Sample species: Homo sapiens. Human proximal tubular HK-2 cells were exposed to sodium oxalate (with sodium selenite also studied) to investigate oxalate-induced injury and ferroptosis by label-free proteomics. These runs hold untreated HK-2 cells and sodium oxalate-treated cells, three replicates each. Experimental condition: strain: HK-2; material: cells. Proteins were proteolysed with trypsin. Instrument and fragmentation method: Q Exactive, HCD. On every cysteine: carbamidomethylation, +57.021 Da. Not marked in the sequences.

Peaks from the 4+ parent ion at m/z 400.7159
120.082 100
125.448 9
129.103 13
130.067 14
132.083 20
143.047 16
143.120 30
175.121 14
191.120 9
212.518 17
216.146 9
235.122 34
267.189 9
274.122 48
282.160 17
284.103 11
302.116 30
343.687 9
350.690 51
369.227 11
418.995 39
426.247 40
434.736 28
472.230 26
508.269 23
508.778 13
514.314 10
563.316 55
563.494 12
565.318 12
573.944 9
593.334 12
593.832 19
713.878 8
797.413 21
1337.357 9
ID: DWLGLFAPHHGPPR
Confidence in the match: high
Other contenders: none close
Mods: none
Monoisotopic mass: 1598.8106 Da
Precursor error: +14.9 ppm
Intensity explained: 65%
Bonds covered: 11 of 13
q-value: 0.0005
Protein's organism: Homo sapiens
Observed mass: 1598.834 Da
Residues the ladder does not order: D1-W2
Peak annotations: 120.08 imm(F), 175.12 y1, 235.12 int. PH, 274.12 a2, 282.16 y5^2+, 284.10 b2-18, 302.12 b2, 350.69 y6^2+, 369.23 y3, 426.25 y4, 434.74 y8^2+, 472.23 b4, 508.27 y9^2+, 563.32 y5, 593.33 y11^2+, 797.41 y7